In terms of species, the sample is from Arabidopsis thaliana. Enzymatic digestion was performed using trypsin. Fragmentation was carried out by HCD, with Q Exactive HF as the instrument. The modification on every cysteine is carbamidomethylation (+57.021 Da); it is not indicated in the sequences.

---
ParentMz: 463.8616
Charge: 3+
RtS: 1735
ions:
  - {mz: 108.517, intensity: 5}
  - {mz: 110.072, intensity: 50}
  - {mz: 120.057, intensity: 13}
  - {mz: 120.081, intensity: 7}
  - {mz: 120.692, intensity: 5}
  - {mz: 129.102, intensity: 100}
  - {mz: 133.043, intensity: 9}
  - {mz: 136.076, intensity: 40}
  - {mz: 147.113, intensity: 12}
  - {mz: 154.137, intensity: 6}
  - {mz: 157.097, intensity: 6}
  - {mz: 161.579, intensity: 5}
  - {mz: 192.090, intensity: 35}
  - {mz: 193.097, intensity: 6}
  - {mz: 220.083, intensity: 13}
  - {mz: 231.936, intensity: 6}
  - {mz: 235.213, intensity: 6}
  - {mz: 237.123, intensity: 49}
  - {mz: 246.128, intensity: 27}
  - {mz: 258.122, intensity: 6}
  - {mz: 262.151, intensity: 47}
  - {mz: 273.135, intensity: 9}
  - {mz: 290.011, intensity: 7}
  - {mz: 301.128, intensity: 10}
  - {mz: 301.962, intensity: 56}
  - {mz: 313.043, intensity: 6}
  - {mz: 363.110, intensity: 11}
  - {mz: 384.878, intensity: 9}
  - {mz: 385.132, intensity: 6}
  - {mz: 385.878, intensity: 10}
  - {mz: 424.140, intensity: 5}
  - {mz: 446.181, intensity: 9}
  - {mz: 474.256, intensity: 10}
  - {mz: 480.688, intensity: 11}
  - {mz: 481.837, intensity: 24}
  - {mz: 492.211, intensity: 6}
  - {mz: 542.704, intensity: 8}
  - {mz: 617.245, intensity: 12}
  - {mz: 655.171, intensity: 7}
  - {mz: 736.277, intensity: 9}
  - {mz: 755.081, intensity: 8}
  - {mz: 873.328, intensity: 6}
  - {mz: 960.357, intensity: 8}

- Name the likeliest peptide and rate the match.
  GVCLSHEDDDSR
Match probability: 0.99

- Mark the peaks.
  immonium H: 110.072
a2: 129.102
immonium C(cam): 133.043
b2: 157.097
y2: 262.151
y8^2+: 480.688
y4: 492.211
y10^2+: 617.245
y6: 736.277
y7: 873.328
y8: 960.357

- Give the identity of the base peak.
  The identity of the m/z 129.102 peak is a2: the first 2 residues (GV), charge 1+, minus CO.

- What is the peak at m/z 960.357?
  At m/z 960.357 the ion is y8, which denotes the last 8 residues (SHEDDDSR), charge 1+.

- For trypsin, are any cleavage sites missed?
  No missed sites.